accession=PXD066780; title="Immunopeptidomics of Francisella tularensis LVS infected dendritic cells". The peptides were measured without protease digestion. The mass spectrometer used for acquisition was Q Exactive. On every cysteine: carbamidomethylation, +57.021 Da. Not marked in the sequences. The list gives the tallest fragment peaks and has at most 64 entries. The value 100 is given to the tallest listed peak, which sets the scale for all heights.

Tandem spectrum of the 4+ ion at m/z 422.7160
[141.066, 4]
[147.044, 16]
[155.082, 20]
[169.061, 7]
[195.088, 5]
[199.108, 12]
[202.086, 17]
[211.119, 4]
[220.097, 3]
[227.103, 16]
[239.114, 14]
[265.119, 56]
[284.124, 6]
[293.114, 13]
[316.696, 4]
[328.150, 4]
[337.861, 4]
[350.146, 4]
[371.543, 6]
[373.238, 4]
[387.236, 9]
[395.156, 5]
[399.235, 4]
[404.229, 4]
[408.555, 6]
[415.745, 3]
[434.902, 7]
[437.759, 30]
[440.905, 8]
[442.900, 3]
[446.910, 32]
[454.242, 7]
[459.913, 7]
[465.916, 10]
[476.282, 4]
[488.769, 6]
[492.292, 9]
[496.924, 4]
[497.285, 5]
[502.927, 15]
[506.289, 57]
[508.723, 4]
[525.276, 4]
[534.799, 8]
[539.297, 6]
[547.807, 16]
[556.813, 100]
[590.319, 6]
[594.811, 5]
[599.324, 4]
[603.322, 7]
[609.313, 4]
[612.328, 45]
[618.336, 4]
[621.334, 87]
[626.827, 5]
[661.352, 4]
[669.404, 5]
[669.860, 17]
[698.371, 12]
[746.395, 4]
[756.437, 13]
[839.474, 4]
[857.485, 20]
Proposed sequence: YEGPETHTSLRRLE
Assignment confidence: very strong
Elemental formula: C72H114N22O25 | Error: +1.4 ppm | Bond coverage: 7 of 13 | Precursor neutral mass: 1686.835 Da
Peaks accounted for:
mz,ion
155.082,int(GP)
199.108,int(PE-CO)
211.119,int(TH-CO)
227.103,int(PE)
239.114,int(TH)
265.119,a2
284.124,int(EGP)
293.114,b2
328.150,int(PET)
337.861,y8 3+
371.543,y9 3+
387.236,y6 2+
399.235,y3-H2O
437.759,y7 2+
446.910,y11 3+
465.916,y12 3+
497.285,y8-H2O 2+
506.289,y8 2+
547.807,y9-H2O 2+
556.813,y9 2+
612.328,y10-H2O 2+
621.334,y10 2+
661.352,y11-NH3 2+
669.404,y5-NH3
669.860,y11 2+
698.371,y12 2+
756.437,y6-NH3
857.485,y7-NH3